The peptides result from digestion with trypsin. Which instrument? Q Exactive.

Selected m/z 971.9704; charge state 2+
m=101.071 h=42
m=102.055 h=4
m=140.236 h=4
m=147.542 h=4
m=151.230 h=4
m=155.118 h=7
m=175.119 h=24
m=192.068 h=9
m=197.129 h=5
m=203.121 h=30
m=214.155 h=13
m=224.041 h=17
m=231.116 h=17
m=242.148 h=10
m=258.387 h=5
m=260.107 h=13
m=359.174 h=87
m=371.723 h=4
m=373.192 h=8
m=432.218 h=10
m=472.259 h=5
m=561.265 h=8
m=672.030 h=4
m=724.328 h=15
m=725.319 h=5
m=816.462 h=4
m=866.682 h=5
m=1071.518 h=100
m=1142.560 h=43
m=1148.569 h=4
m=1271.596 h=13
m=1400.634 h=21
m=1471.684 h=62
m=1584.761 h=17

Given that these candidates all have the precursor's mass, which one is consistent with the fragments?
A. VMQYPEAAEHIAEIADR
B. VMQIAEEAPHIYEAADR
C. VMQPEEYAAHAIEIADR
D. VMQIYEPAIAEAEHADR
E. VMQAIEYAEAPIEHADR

B: VMQIAEEAPHIYEAADR.

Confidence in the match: secure
Assignments: 101.071 (imm(Q)) | 102.055 (imm(E)) | 175.119 (y1) | 203.121 (a2) | 214.155 (internal QI-CO) | 231.116 (b2) | 242.148 (internal QI) | 260.107 (internal MQ) | 359.174 (b3) | 373.192 (internal MQI) | 432.218 (y4) | 472.259 (b4) | 561.265 (y5) | 724.328 (y6) | 1071.518 (y9) | 1142.560 (y10) | 1271.596 (y11) | 1400.634 (y12) | 1471.684 (y13) | 1584.761 (y14)